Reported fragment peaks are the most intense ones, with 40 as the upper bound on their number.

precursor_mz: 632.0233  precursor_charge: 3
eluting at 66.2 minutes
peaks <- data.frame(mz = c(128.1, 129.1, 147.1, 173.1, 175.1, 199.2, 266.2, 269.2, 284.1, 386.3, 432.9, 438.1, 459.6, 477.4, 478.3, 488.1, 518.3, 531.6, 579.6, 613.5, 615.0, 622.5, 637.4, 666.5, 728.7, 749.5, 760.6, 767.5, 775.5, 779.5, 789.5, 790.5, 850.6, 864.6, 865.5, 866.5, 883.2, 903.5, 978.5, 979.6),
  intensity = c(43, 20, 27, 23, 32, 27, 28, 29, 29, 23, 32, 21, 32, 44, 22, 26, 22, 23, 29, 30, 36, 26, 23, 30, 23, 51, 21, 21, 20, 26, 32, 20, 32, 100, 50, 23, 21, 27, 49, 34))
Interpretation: LPLAGHVTLQPTSSAFVR [fairly confident]
Monoisotopic mass: 1893.0472 Da | Matched intensity: 35% | Bond coverage: 6 of 17 | Protein match: Ubiquitin fusion degradation protein UFD1AP (UFD1AP, S8F8L1) | Protein positions: 621-638 | Protein's organism: Toxoplasma gondii
Matched peaks: {"175.1": "y1", "432.9": "y8 2+", "488.1": "y9-H2O 2+", "579.6": "y5", "615.0": "b12 2+", "666.5": "y6", "728.7": "b15-H2O 2+", "767.5": "y7", "789.5": "b8", "790.5": "b8 13C", "864.6": "y8", "865.5": "y8 13C"}

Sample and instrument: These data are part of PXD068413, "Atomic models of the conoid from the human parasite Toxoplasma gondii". Sample species: Toxoplasma gondii. The proteins were cleaved with trypsin. Instrument of acquisition: Orbitrap Eclipse. MS2 resolution: low (0.5 m/z tolerance).